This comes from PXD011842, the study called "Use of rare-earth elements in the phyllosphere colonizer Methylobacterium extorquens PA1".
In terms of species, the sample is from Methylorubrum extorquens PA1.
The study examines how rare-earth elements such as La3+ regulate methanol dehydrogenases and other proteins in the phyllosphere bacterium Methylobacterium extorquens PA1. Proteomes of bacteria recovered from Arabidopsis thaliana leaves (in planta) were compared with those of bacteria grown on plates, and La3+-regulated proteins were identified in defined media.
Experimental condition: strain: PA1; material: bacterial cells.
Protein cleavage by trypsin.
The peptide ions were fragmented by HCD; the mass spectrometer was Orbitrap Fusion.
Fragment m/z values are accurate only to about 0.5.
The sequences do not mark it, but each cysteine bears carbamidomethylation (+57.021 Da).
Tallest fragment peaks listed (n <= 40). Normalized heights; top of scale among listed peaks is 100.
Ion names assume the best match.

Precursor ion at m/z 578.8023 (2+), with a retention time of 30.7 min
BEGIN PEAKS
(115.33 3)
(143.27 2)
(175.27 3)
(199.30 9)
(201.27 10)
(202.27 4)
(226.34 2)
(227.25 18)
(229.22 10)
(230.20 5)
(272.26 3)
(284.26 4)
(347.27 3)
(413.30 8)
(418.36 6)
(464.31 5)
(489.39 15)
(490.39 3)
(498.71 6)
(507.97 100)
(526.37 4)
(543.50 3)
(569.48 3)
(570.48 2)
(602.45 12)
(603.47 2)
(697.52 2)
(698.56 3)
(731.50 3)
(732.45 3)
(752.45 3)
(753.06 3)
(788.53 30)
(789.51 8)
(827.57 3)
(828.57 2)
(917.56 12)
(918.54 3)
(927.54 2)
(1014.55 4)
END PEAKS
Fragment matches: 175.27 -> y1 +R; 347.27 -> y3 +AT; 418.36 -> y4 +A; 489.39 -> y5 +A; 602.45 -> y6 +I; 731.50 -> y7 +E; 788.53 -> y8 +G; 917.56 -> y9 +E; 1014.55 -> y10 +P; 507.97 -> y10^2; 543.50 -> y11^2 +A; 143.27 -> b2 +AA; 490.39 -> y5 13C; 603.47 -> y6 13C; 789.51 -> y8 13C; 918.54 -> y9 13C
Top candidate: AAPEGEIAAATR [99%]
PTMs: none | Monoisotopic mass: 1155.5884 Da | Error: +1.4 ppm | Bond coverage: 10 of 11 | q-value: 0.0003 | From protein: GTPase HflX (hflX, A0A2N9AQC5) | Precursor neutral mass: 1155.590 Da